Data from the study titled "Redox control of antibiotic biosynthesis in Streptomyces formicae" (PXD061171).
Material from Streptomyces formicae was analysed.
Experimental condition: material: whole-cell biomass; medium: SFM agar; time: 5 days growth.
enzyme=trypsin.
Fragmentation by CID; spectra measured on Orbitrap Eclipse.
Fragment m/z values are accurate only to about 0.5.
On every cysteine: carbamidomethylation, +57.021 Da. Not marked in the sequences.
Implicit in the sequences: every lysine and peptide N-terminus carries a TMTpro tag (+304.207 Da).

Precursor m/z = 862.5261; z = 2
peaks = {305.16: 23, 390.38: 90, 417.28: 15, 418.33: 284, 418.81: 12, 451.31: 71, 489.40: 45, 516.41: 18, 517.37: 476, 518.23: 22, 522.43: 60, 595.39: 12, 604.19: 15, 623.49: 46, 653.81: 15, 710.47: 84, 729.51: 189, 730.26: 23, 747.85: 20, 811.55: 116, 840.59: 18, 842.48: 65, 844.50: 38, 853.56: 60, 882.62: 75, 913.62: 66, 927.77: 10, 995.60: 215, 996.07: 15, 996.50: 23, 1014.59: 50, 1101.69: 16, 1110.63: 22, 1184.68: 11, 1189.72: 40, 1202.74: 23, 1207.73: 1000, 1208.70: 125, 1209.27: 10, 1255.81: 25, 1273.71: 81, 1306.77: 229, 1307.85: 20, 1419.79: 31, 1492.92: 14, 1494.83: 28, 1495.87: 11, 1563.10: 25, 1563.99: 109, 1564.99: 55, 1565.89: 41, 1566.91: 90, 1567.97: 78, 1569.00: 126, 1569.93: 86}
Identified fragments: y1 (451.31); y2 (522.43); y3 (623.49); y4 (710.47); y5 (811.55); y6 (882.62); y7 (995.60); y8 (1110.63); y9 (1207.73); y10 (1306.77); b1 (418.33); b2 (517.37); b4 (729.51); b5 (842.48); b6 (913.62); b7 (1014.59); b8 (1101.69); b9 (1202.74); b10 (1273.71); y9-H2O (1189.72); b9-H2O (1184.68); b10-H2O (1255.81); a1 (390.38); a2 (489.40); parent-H2O 2+ (853.56); b2 isotope (518.23); y9 isotope (1208.70); y10 isotope (1307.85)
Leading candidate: LVPDLATSTAK, 99%
Theoretical neutral mass: 1723.0377 Da
Explained intensity: 79%
Protein match: Oligopeptide ABC transporter, periplasmic oligopeptide-binding protein OppA (KY5_5630, A0A291QGG7)
Residues: 106-116
Protein's organism: Streptomyces formicae
Precursor neutral mass: 1723.038 Da
Residues whose order the peaks leave open: none